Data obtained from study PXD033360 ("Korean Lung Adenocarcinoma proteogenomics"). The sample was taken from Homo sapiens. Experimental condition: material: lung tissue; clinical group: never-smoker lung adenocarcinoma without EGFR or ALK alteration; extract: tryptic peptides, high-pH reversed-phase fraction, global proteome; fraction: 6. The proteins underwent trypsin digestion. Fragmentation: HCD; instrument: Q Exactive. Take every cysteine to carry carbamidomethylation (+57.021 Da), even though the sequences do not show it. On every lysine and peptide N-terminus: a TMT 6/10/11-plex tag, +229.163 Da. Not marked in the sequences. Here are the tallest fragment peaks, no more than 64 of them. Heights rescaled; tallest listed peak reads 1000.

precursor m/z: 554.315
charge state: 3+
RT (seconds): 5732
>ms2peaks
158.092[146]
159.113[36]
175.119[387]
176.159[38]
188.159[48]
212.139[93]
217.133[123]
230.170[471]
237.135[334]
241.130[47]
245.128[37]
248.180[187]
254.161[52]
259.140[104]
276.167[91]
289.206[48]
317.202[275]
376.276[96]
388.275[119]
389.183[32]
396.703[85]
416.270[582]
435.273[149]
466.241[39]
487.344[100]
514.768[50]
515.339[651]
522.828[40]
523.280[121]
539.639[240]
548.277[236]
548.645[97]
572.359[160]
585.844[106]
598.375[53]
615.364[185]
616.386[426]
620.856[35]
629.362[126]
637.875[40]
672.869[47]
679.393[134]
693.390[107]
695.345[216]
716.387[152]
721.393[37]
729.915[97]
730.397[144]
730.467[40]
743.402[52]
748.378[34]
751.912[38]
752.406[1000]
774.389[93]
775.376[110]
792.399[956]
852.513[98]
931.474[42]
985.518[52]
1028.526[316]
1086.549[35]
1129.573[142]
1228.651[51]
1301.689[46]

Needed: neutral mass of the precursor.
It is 1659.923 Da, since (m/z − 1.00728) × 3 gives that value.

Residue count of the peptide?
Length: 13 residues.

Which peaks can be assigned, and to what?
{"y1 +R": 175.119, "y2 +T": 276.167, "y5 +GSQ": 548.277, "y6 +F": 695.345, "y7 +P": 792.399, "y7^2": 396.703, "y9^2 +PR": 523.280, "y12^2 +VVT": 672.869, "b1 +S": 317.202, "b2 +V": 416.270, "b3 +V": 515.339, "b4 +T": 616.386, "b6^2 +PR": 435.273, "b9^2 +PFG": 585.844, "b10^2 +S": 629.362, "b11^2 +Q": 693.390, "y1-NH3": 158.092, "y2-NH3": 259.140, "y7-H2O": 774.389, "y7-NH3": 775.376, "y8-NH3": 931.474, "y8-NH3^2": 466.241, "y9-NH3": 1028.526, "y9-NH3^2": 514.768, "y10-NH3": 1129.573, "y11-NH3": 1228.651, "b4-H2O": 598.375, "b6-NH3": 852.513, "a1": 289.206, "a2": 388.275, "a3": 487.344, "prec-NH3^3": 548.645, "int(PF-CO)": 217.133, "int(PF)": 245.128, "int(PR)": 254.161, "int(PFGS)": 389.183, "whole tag": 230.170}

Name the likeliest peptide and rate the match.
#1 SVVTPRPFGSQTR (secure, 99%)

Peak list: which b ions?
b1, b2, b3, b4, b6, b9, b10 and b11.